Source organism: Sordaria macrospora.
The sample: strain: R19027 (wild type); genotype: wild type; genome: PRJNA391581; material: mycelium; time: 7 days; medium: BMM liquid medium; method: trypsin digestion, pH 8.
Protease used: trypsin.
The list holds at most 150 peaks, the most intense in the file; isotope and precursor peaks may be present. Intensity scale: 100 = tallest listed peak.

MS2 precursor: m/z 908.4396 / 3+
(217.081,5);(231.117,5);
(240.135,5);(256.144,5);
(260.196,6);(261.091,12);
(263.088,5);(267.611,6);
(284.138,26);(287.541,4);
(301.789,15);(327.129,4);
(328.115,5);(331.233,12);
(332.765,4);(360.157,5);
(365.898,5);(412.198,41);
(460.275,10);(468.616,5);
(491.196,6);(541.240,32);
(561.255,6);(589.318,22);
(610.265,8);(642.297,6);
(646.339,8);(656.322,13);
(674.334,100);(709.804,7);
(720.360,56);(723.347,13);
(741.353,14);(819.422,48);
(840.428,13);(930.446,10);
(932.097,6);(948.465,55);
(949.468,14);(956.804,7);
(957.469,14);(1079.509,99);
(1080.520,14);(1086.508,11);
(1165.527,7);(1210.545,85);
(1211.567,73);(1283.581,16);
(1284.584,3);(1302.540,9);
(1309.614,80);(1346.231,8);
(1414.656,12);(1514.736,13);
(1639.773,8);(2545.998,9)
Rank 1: KESESLPWQESLVMMEVMEEALK [99%]
Molecular formula: C118H191N27O40S3; Theoretical neutral mass: 2722.2904 Da; Precursor error: +2.4 ppm; Explained intensity: 77%
Ions assigned: 217.08 = internal ES | 231.12 = internal VM | 240.14 = b2-H2O | 256.14 = internal PW-CO | 260.20 = y2 | 261.09 = internal ME | 263.09 = internal MM | 284.14 = internal PW | 331.23 = y3 | 360.16 = internal MEV | 412.20 = internal PWQ | 460.28 = y4 | 491.20 = internal VMME | 541.24 = internal PWQE | 561.26 = b5 | 589.32 = y5 | 642.30 = b11-H2O^2 | 646.34 = a6 | 656.32 = b6-H2O | 674.33 = b6 | 720.36 = y6 | 741.35 = internal PWQESL | 819.42 = y7 | 930.45 = y8-H2O | 948.47 = y8 | 949.47 = y8 M+1 | 957.47 = b8 | 1079.51 = y9 | 1080.52 = y9 M+1 | 1210.55 = y10 | 1283.58 = b11-H2O | 1284.58 = b11-H2O M+1 | 1309.61 = y11